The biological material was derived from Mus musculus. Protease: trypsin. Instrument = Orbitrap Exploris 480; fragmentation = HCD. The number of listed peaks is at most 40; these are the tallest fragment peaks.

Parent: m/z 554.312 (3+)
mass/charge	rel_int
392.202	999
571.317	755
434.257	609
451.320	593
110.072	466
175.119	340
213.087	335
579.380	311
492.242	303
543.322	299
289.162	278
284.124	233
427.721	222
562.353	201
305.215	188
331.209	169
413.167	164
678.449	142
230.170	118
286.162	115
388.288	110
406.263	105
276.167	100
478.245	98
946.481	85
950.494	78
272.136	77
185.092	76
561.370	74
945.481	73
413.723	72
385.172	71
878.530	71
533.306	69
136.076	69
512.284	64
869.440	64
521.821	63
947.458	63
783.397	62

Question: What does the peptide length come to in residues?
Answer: Length: 9 residues.

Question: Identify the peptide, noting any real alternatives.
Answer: (tmtpro)-EHPDAEVQK(tmtpro)
How sure: high
Not ruled out: none in contention

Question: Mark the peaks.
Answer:
  110.072 immonium H
  185.092 int PD-CO
  213.087 int PD
  284.124 int PDA
  286.162 b2^2+
  305.215 whole tag
  392.202 b4^2+
  406.263 a1
  413.167 int PDAE
  427.721 b5^2+
  434.257 b1
  451.320 y1
  492.242 b6^2+
  543.322 a2
  561.370 y2-H2O
  562.353 y2-NH3
  571.317 b2
  579.380 y2
  678.449 y3
  783.397 b4
  878.530 y5

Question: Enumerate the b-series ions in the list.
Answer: b1, b2, b4, b5 and b6.

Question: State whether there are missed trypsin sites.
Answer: No.